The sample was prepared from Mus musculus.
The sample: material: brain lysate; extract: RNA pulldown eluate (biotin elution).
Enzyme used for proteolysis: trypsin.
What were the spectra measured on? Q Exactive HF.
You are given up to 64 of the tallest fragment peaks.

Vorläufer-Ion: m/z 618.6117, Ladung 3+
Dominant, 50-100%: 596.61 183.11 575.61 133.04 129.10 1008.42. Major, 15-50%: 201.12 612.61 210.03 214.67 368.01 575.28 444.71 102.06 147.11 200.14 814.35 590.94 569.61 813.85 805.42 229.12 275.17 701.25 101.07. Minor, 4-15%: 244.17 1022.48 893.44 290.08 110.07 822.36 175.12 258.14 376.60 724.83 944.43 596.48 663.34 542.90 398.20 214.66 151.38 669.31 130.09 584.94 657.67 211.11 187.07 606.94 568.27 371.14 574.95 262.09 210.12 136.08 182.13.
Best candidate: QVC(cam)EDSLETEKMEQK
Match probability: 99%
Also possible: none found
Theoretical neutral mass: 1852.8183 Da | Mass error: -2.7 ppm | Intensity explained: 36% | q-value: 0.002 | From protein: Target of EGR1 protein 1 (Toe1, Q9D2E2) | Taxon: Mus musculus | Precursor neutral mass: 1852.813 Da | Order not fixed by the main ion series: Q1-V2, C3-E4, D5-L7, T9-E10, K11-E13
Fragment annotation:
133.04  immonium C(cam)
129.10  y1-H2O
612.61  parent-H2O 3+
102.06  immonium E
147.11  y1
200.14  a2
814.35  y13 2+ iso1
813.85  y13 2+
275.17  y2
701.25  b6-H2O
101.07  a1
1022.48  y8
893.44  y7
258.14  y2-NH3
724.83  y12-H2O 2+
663.34  y5
542.90  y13 3+
669.31  y11 2+
130.09  y1-NH3
211.11  b2-NH3
371.14  b3-NH3
210.12  b2-H2O